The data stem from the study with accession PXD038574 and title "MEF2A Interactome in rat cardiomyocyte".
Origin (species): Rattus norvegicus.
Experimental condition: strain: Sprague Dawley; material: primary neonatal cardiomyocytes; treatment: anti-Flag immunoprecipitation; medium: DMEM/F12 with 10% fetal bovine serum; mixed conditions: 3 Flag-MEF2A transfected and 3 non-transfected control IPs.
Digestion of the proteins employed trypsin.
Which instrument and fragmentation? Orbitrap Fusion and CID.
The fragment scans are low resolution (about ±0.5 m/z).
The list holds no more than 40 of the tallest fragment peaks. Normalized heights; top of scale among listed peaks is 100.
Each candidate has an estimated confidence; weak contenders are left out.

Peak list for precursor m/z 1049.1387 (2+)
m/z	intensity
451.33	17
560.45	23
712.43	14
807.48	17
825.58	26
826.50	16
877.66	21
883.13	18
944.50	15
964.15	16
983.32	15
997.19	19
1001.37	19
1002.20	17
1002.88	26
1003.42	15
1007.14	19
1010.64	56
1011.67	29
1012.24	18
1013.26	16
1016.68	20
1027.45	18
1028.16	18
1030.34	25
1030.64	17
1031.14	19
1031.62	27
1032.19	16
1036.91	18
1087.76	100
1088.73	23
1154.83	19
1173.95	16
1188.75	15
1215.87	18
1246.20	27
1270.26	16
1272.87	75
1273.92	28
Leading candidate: VAVLGASGGIGQPLSLLLK[+304.2054]
Confidence in the match: 90%
Molecular formula: C89[13C]7H169N24[15N]O26; Theoretical neutral mass: 2096.2876 Da; Cleavages seen: 7 of 18; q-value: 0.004; Neutral mass: 2096.263 Da
Fragment matches: {"451.33": "y1+", "712.43": "b9+", "807.48": "b10-H2O+", "825.58": "b10+", "826.50": "b10+ 13C", "877.66": "y5+", "964.15": "y17++", "1010.64": "b12+", "1011.67": "b12+ 13C", "1087.76": "y7+", "1088.73": "y7+ 13C", "1215.87": "y8+", "1272.87": "y9+", "1273.92": "y9+ 13C"}